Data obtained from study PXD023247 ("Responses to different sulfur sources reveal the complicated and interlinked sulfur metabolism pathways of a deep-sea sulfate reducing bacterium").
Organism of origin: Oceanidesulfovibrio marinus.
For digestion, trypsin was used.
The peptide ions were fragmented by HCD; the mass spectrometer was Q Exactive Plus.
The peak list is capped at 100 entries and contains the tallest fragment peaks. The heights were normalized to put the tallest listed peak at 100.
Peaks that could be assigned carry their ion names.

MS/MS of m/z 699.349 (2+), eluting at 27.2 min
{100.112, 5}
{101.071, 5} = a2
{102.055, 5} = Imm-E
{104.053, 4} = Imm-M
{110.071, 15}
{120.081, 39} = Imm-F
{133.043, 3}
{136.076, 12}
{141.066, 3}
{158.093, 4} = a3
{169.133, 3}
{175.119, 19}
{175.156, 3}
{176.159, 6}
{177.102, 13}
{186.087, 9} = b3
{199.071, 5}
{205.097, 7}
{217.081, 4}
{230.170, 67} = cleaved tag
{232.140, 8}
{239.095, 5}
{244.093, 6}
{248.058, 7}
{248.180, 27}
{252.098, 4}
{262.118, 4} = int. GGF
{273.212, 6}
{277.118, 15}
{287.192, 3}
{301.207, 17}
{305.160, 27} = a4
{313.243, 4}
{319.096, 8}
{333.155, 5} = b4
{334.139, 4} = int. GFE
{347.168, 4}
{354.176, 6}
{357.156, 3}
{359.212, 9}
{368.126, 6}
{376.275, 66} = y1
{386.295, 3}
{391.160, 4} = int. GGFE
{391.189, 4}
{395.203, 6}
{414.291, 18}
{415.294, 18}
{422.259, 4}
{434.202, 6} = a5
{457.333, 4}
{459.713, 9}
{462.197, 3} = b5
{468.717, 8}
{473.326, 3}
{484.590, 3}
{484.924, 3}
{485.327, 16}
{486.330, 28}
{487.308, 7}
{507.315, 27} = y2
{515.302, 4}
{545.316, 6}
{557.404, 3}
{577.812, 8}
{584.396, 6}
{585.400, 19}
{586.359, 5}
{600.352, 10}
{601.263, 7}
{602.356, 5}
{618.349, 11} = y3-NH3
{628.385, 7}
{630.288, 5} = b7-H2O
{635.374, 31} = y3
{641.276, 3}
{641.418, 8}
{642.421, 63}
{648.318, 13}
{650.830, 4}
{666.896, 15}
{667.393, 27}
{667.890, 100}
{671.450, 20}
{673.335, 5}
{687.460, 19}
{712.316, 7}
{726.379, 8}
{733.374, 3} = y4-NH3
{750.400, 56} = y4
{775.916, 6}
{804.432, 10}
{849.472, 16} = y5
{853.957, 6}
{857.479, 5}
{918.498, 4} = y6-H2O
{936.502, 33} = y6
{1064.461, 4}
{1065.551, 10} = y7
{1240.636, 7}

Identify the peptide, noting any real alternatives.
AGGFESVDQMK[TMT6plex] - 0.99

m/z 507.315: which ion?
The peak at m/z 507.315 belongs to y2, i.e. the last 2 residues (MK), charge 1+.

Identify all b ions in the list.
b3, b4 and b5.